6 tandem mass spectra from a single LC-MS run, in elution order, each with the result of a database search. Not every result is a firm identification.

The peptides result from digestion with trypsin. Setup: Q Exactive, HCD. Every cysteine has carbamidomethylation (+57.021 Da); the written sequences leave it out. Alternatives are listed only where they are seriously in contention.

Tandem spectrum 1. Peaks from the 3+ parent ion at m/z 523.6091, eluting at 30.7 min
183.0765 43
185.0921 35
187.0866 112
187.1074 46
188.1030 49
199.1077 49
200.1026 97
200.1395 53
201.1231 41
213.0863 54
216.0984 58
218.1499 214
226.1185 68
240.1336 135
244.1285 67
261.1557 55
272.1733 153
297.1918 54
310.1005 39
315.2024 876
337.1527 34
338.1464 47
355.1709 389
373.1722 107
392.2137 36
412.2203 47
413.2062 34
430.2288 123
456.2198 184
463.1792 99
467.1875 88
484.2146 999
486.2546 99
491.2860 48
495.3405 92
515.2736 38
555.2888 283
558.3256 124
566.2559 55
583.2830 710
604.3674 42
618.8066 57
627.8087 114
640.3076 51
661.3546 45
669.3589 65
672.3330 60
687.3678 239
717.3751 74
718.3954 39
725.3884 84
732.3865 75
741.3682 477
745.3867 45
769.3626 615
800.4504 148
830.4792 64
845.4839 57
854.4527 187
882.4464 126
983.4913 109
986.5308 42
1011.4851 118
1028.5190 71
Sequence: [+26.0157]-RGDEVWIEKDPAK
Estimated probability: 90%
Annotated peaks:
183.0765 43 n/a
185.0921 35 int DP-28
187.0866 112 n/a
187.1074 46 n/a
188.1030 49 n/a
199.1077 49 n/a
200.1026 97 n/a
200.1395 53 y2-18
201.1231 41 y2-17
213.0863 54 int DP
216.0984 58 n/a
218.1499 214 y2
226.1185 68 n/a
240.1336 135 n/a
244.1285 67 int KD
261.1557 55 n/a
272.1733 153 n/a
297.1918 54 y3-18
310.1005 39 n/a
315.2024 876 y3
337.1527 34 n/a
338.1464 47 b3-17
355.1709 389 b3
373.1722 107 int EKD
392.2137 36 y7-17^2
412.2203 47 y4-18
413.2062 34 y4-17
430.2288 123 y4
456.2198 184 a4
463.1792 99 n/a
467.1875 88 b4-17
484.2146 999 b4
486.2546 99 int IEKD
491.2860 48 n/a
495.3405 92 n/a
515.2736 38 n/a
555.2888 283 a5
558.3256 124 y5
566.2559 55 b5-17
583.2830 710 b5
604.3674 42 n/a
618.8066 57 b10-18^2
627.8087 114 b10^2
640.3076 51 n/a
661.3546 45 n/a
669.3589 65 y6-18
672.3330 60 n/a
687.3678 239 y6
717.3751 74 n/a
718.3954 39 n/a
725.3884 84 n/a
732.3865 75 n/a
741.3682 477 a6
745.3867 45 n/a
769.3626 615 b6
800.4504 148 y7
830.4792 64 n/a
845.4839 57 n/a
854.4527 187 a7
882.4464 126 b7
983.4913 109 a8
986.5308 42 y8
1011.4851 118 b8
1028.5190 71 n/a

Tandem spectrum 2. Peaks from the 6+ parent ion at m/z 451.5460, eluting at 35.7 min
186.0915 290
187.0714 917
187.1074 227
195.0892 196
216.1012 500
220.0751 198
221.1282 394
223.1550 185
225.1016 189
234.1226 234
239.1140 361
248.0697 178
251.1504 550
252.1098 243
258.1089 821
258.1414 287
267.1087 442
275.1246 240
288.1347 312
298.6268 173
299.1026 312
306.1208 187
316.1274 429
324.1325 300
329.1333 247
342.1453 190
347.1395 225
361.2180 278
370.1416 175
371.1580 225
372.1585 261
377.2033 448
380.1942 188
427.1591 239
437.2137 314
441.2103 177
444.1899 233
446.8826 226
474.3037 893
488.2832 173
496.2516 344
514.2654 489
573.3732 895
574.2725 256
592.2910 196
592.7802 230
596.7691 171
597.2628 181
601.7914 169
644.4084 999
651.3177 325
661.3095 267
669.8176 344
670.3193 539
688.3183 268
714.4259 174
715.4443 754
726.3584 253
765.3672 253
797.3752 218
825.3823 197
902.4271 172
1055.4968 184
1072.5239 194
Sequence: WEAGNTFTCSVLHEGLHNHHTEK
Estimated probability: 90%
Elemental formula: C117H170N36O37S
Annotated peaks:
186.0915 290 n/a
187.0714 917 n/a
187.1074 227 n/a
195.0892 196 n/a
216.1012 500 n/a
220.0751 198 n/a
221.1282 394 n/a
223.1550 185 n/a
225.1016 189 n/a
234.1226 234 n/a
239.1140 361 n/a
248.0697 178 n/a
251.1504 550 n/a
252.1098 243 n/a
258.1089 821 int EAG
258.1414 287 y2-18
267.1087 442 n/a
275.1246 240 n/a
288.1347 312 a2
298.6268 173 n/a
299.1026 312 n/a
306.1208 187 int HEG-18
316.1274 429 b2
324.1325 300 int HEG
329.1333 247 n/a
342.1453 190 n/a
347.1395 225 int CSV
361.2180 278 n/a
370.1416 175 n/a
371.1580 225 n/a
372.1585 261 n/a
377.2033 448 y3
380.1942 188 int LHE
427.1591 239 n/a
437.2137 314 int LHEG
441.2103 177 n/a
444.1899 233 b4
446.8826 226 y11^3
474.3037 893 n/a
488.2832 173 n/a
496.2516 344 y4-18
514.2654 489 y4
573.3732 895 n/a
574.2725 256 n/a
592.2910 196 y10-18^2
592.7802 230 y10-17^2
596.7691 171 n/a
597.2628 181 n/a
601.7914 169 n/a
644.4084 999 n/a
651.3177 325 y5
661.3095 267 y11-17^2
669.8176 344 y11^2
670.3193 539 y11^2+i
688.3183 268 n/a
714.4259 174 n/a
715.4443 754 n/a
726.3584 253 y12^2
765.3672 253 y6
797.3752 218 n/a
825.3823 197 n/a
902.4271 172 y7
1055.4968 184 y9-17
1072.5239 194 y9

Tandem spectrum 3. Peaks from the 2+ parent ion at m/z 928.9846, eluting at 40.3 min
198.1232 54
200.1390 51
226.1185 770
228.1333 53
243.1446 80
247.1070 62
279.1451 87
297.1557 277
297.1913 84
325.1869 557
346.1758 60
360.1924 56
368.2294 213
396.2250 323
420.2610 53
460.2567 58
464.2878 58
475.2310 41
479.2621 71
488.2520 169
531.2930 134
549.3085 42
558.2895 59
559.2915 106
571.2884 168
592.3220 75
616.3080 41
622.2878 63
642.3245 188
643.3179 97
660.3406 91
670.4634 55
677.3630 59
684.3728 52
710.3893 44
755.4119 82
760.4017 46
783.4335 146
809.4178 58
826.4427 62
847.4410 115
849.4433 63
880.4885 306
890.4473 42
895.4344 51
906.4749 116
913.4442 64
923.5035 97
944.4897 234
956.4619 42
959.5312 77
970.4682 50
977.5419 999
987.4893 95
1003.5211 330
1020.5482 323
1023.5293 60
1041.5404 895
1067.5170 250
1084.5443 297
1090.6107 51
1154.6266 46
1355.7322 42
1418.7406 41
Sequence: APQVYTIPPPK[+43.0058]EQM[+15.9949]AK
Estimated probability: 70%
Annotated peaks:
198.1232 54 n/a
200.1390 51 y2-18
226.1185 770 n/a
228.1333 53 n/a
243.1446 80 n/a
247.1070 62 n/a
279.1451 87 b3-18
297.1557 277 b3
297.1913 84 n/a
325.1869 557 int PQV
346.1758 60 n/a
360.1924 56 n/a
368.2294 213 a4
396.2250 323 b4
420.2610 53 n/a
460.2567 58 n/a
464.2878 58 n/a
475.2310 41 y4-18
479.2621 71 n/a
488.2520 169 int PQVY
531.2930 134 a5
549.3085 42 n/a
558.2895 59 y5-64
559.2915 106 b5
571.2884 168 n/a
592.3220 75 n/a
616.3080 41 n/a
622.2878 63 y5
642.3245 188 b6-18
643.3179 97 b6-17
660.3406 91 b6
670.4634 55 n/a
677.3630 59 n/a
684.3728 52 n/a
710.3893 44 n/a
755.4119 82 b7-18
760.4017 46 n/a
783.4335 146 n/a
809.4178 58 n/a
826.4427 62 y7-64
847.4410 115 n/a
849.4433 63 n/a
880.4885 306 n/a
890.4473 42 y7
895.4344 51 n/a
906.4749 116 n/a
913.4442 64 n/a
923.5035 97 n/a
944.4897 234 n/a
956.4619 42 n/a
959.5312 77 n/a
970.4682 50 y8-17
977.5419 999 n/a
987.4893 95 y8
1003.5211 330 n/a
1020.5482 323 y9-64
1023.5293 60 n/a
1041.5404 895 n/a
1067.5170 250 y9-17
1084.5443 297 y9
1090.6107 51 n/a
1154.6266 46 n/a
1355.7322 42 n/a
1418.7406 41 n/a

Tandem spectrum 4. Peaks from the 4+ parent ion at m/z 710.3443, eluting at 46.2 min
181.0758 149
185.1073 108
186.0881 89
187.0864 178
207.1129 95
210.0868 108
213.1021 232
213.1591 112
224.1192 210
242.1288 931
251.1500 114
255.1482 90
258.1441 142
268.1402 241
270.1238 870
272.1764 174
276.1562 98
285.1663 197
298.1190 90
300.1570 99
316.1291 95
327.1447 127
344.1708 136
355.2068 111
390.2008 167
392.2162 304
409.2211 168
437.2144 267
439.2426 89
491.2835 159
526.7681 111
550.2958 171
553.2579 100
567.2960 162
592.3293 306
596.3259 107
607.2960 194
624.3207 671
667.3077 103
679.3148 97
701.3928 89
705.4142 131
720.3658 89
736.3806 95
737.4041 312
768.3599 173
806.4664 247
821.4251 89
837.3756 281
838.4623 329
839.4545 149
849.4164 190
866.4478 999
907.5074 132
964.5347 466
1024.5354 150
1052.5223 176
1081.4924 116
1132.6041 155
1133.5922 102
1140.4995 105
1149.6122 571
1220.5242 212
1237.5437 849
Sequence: unknown

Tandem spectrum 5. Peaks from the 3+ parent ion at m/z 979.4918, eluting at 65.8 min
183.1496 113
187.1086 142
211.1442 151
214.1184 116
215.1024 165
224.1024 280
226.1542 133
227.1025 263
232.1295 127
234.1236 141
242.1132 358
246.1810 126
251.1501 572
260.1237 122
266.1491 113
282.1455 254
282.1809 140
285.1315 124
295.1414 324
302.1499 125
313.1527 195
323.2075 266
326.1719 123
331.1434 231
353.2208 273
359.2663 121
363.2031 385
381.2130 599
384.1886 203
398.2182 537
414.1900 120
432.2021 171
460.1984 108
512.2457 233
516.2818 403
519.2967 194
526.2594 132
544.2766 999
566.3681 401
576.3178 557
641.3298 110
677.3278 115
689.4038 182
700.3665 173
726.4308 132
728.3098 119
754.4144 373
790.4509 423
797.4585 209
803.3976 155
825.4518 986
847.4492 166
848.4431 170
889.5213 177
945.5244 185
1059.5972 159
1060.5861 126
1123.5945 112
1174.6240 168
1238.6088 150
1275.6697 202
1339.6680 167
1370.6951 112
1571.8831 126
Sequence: no reliable match

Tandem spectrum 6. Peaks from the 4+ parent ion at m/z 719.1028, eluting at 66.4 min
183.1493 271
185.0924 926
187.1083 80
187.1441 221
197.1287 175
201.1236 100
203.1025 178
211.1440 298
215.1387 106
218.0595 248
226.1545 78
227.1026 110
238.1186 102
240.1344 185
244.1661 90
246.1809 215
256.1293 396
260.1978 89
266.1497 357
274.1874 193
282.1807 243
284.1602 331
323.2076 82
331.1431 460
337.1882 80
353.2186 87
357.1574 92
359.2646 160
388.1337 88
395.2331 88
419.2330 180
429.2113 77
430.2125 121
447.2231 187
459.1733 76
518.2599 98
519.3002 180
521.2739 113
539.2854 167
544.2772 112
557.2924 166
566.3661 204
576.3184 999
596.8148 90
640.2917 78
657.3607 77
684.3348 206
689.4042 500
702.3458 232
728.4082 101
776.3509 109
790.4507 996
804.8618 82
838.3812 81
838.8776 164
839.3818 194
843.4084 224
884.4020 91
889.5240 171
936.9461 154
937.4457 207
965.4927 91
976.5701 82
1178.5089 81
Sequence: TTAPSVYPLAPVCGGTT[+79.9663]GSSVTLGCLVK
Estimated probability: 30%
Other contenders: TTAPSVYPLAPVCGGT[+79.9663]TGSSVTLGCLVK [30%]; TTAPSVYPLAPVCGGTTGS[+79.9663]SVTLGCLVK [15%]; TTAPSVYPLAPVCGGTTGSS[+79.9663]VTLGCLVK [10%]
Annotated peaks under the best match:
183.1493 271 int PL-28
185.0924 926 b2-18
187.1083 80 int SV
187.1441 221 int TL-28
197.1287 175 int PV
201.1236 100 int VT
203.1025 178 b2
211.1440 298 int PL
215.1387 106 int TL
218.0595 248 int CG
226.1545 78 n/a
227.1026 110 n/a
238.1186 102 n/a
240.1344 185 n/a
244.1661 90 n/a
246.1809 215 y2
256.1293 396 b3-18
260.1978 89 n/a
266.1497 357 int PSV-18
274.1874 193 n/a
282.1807 243 int PLA
284.1602 331 int PSV
323.2076 82 n/a
331.1431 460 int LGC
337.1882 80 n/a
353.2186 87 n/a
357.1574 92 int PVC
359.2646 160 y3
388.1337 88 n/a
395.2331 88 n/a
419.2330 180 n/a
429.2113 77 n/a
430.2125 121 int GCLV
447.2231 187 int PSVY
459.1733 76 n/a
518.2599 98 n/a
519.3002 180 y4
521.2739 113 n/a
539.2854 167 b6-18
544.2772 112 int PSVYP
557.2924 166 b6
566.3661 204 n/a
576.3184 999 y5
596.8148 90 n/a
640.2917 78 n/a
657.3607 77 int PSVYPL
684.3348 206 n/a
689.4042 500 y6
702.3458 232 b7-18
728.4082 101 n/a
776.3509 109 n/a
790.4507 996 y7
804.8618 82 n/a
838.3812 81 n/a
838.8776 164 y16^2
839.3818 194 y16^2+i
843.4084 224 n/a
884.4020 91 n/a
889.5240 171 y8
936.9461 154 y18^2
937.4457 207 y18^2+i
965.4927 91 n/a
976.5701 82 n/a
1178.5089 81 n/a